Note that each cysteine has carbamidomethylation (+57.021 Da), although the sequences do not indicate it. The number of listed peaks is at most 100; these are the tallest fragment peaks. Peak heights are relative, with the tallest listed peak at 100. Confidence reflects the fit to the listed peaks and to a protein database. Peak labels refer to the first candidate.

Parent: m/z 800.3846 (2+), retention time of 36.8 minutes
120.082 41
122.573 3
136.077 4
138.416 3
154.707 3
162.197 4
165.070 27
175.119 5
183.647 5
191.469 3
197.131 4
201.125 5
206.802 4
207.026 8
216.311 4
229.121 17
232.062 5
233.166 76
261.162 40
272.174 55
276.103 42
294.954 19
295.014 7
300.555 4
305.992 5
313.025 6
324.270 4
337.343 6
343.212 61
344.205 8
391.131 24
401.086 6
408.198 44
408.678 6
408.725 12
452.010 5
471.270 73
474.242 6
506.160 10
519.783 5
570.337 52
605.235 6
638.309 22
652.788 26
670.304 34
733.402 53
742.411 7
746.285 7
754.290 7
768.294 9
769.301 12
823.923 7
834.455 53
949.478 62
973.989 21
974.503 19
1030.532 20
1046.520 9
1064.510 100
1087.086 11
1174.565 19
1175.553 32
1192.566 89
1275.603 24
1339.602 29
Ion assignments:
175.119	y1 +R
272.174	y2 +P
343.212	y3 +A
471.270	y4 +Q
570.337	y5 +V
733.402	y6 +Y
834.455	y7 +T
949.478	y8 +D
1064.510	y9 +D
1192.566	y10 +Q
1339.602	y11 +M[+15.9949]
670.304	y11++
261.162	b2 +FI
408.198	b3 +M[+15.9949]
408.725	y7-H2O++
1174.565	y10-H2O
1175.553	y10-NH3
1275.603	y11-CH4SO
638.309	y11-CH4SO++
233.166	a2
276.103	int(M[+15.9949]Q)
391.131	int(M[+15.9949]QD)
506.160	int(M[+15.9949]QDD)
120.082	immonium F
136.077	immonium Y
Leading candidate: FIM[+15.9949]QDDTYVQAPR
Confidence: 0.99
Modified residues: oxidation on M3
Formula: C70H106N18O23S
Calculated mass: 1598.7399 Da
Precursor mass error: +9.2 ppm
Matched intensity: 75%
Bond coverage: 11 of 12
Order taken from the database: F1-I2

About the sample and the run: Sample source (organism): Homo sapiens. Fragment ions were generated by HCD.